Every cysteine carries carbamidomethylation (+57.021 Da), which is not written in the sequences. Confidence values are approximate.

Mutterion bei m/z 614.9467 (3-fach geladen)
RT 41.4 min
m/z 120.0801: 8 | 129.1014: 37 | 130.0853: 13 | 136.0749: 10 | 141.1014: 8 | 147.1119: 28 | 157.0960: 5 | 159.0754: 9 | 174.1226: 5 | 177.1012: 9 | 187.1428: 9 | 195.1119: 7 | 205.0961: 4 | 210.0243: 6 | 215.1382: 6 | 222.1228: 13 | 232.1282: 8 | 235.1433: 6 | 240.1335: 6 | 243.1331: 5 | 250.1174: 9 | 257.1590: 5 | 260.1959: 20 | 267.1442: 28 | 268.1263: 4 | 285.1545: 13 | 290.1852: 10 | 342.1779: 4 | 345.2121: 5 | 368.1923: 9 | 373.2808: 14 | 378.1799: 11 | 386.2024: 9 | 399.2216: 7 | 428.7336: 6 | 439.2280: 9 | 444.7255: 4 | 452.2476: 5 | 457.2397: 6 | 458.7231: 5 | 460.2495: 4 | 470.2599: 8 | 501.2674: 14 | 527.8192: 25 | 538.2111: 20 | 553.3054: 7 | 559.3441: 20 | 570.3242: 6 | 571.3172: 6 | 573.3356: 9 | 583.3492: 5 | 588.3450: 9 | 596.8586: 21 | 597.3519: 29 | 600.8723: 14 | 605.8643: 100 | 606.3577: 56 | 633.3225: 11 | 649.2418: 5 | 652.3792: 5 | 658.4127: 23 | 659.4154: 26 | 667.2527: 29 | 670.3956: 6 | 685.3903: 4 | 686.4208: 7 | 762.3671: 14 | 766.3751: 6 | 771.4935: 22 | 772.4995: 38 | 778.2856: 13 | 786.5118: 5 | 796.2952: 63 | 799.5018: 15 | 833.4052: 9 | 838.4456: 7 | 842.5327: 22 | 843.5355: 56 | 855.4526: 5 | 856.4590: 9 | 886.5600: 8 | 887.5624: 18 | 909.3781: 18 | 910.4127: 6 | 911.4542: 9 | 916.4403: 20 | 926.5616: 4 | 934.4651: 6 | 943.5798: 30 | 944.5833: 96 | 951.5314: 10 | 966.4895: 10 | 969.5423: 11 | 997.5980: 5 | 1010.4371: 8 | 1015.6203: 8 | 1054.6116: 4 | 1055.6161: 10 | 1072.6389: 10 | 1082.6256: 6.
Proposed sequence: (+27.99)-LAKEYEATLEECCAK
ID confidence: leaning
Marked peaks: 796.2952 is y6+ | 129.1014 is y1-H2O+ | 667.2527 is y5+ | 147.1119 is y1+ | 916.4403 is b8-H2O+ | 538.2111 is y4+ | 909.3781 is y7+ | 762.3671 is b6+ | 778.2856 is y6-H2O+ | 130.0853 is y1-NH3+ | 633.3225 is b5+ | 378.1799 is y3+ | 136.0749 is Imm-Y | 833.4052 is b7+ | 470.2599 is b4+ | 195.1119 is b2-H2O+ | 458.7231 is b8-H2O++ | 649.2418 is y5-H2O+ | 452.2476 is b4-H2O+

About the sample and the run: The origin of the sample is Mus musculus. Recorded for this sample: material: keratinocytes; genotype: Cre-inducible TurboID-MAP3K1 transgenic. Proteins were subjected to digestion with trypsin. The instrument was Orbitrap Eclipse, and the fragmentation method was HCD.